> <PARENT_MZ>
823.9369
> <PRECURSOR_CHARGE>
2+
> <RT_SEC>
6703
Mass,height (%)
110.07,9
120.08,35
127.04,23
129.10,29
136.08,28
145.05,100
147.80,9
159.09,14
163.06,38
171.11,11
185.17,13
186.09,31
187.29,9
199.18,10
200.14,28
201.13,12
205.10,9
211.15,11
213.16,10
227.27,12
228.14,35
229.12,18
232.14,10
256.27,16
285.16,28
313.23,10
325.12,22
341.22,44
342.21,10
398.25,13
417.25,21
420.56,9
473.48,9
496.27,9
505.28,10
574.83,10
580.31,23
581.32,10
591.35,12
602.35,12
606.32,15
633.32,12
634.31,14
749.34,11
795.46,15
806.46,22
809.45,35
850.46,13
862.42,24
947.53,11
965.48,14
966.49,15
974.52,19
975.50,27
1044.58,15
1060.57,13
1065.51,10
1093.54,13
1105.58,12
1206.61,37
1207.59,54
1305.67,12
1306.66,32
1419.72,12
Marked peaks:
  200.14 a2
  228.14 b2
  232.14 y2
  313.23 a3
  341.22 b3
  634.31 y5
  749.34 y6
  862.42 y7
  975.50 y8
  1207.59 y10
  1306.66 y11
Proposed sequence: NLLVTMLIDQ(+0.98)LC(+57.02)GR
Match probability: 95%
Modified residues: deamidation on Q10 and carbamidomethylation on C12
Mass error: +3.7 ppm
Explained intensity: 24%
From protein: Acetyl-CoA carboxylase 1 (ACACA, Q13085)
Order not fixed by the main ion series: N1-L2, T5-M6, Q10-C12, G13-R14

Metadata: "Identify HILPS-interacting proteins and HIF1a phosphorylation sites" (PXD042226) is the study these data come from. Material from Homo sapiens was analysed. Sample details: material: RNA pull-down eluate; treatment: bait: biotinylated antisense HILPS RNA (control). Digestion enzyme: trypsin. Acquisition details: instrument Q Exactive, fragmentation HCD.